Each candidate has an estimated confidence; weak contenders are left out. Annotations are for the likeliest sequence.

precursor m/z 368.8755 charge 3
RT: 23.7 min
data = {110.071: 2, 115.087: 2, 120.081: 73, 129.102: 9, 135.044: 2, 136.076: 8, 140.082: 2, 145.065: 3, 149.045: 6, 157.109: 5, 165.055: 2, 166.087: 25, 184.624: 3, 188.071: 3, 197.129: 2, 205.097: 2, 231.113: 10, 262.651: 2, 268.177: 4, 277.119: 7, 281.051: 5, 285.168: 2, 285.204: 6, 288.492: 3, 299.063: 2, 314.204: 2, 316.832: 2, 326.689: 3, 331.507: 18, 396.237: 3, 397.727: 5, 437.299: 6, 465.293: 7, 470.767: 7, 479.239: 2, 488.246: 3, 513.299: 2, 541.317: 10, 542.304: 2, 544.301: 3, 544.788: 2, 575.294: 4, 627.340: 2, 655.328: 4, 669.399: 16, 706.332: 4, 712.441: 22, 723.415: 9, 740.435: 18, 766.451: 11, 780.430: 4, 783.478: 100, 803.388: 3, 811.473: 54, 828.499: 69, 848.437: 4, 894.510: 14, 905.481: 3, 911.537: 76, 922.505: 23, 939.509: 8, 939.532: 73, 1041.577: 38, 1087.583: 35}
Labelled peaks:
m/z 166.087: y1 +F
m/z 285.204: b2 +RK
m/z 513.299: b4 +PM
m/z 669.399: b5 +R
m/z 740.435: b6 +A
m/z 811.473: b7 +A
m/z 939.532: b8 +Q
m/z 277.119: y2-NH3
m/z 575.294: y5-NH3
m/z 706.332: y6-NH3
m/z 803.388: y7-NH3
m/z 268.177: b2-NH3
m/z 326.689: b5-NH3 2+
m/z 723.415: b6-NH3
m/z 397.727: b7-NH3 2+
m/z 922.505: b8-NH3
m/z 712.441: a6
m/z 783.478: a7
m/z 911.537: a8
m/z 120.081: imm(F)
ID: RKPMRAAQF (confidence 0.99)
PTMs: none; Molecular formula: C48H81N17O11S; Theoretical neutral mass: 1103.6022 Da; Mass error: +2.2 ppm; Explained intensity: 61%; Protein: Sortilin-related receptor (SORL1, Q92673); Position in protein: 332-340; Neutral mass: 1103.605 Da

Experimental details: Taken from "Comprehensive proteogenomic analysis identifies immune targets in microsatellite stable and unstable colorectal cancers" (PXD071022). The sample was sourced from Homo sapiens. Conditions of this sample: material: primary tumor tissue (colon); clinical group: colorectal adenocarcinoma; extract: HLA class I peptides (W6/32 immunoprecipitation). Proteolytic digestion was not part of the sample preparation. The instrument used was Orbitrap Ascend.